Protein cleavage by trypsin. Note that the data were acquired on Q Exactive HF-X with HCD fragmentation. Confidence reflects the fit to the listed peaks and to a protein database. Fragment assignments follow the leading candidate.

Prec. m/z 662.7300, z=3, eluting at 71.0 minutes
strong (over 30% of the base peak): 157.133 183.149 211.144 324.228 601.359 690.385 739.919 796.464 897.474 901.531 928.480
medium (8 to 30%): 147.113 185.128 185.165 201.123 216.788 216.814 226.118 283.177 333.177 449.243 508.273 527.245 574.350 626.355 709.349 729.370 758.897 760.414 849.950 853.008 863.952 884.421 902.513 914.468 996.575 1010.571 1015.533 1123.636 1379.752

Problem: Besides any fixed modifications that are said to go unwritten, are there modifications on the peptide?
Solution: Nope.

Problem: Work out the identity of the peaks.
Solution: 147.113: y1 +K | 333.177: y3 +GE | 574.350: y5 +KL | 760.414: y7 +AD | 897.474: y8 +H | 449.243: y8^2+ | 1010.571: y9 +I | 1123.636: y10 +L | 626.355: y11^2+ +Q | 1379.752: y13 +GA | 690.385: y13^2+ | 739.919: y14^2+ +V | 796.464: y15^2+ +I | 853.008: y16^2+ +L | 901.531: y17^2+ +P | 601.359: y17^3+ | 185.128: b2 +AL | 157.133: a2 | 183.149: internal LP-CO | 211.144: internal LP | 324.228: internal LPL

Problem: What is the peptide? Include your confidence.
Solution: ALPLIVGAQLIHADKLGEK
Confidence: 99%
Other contenders: none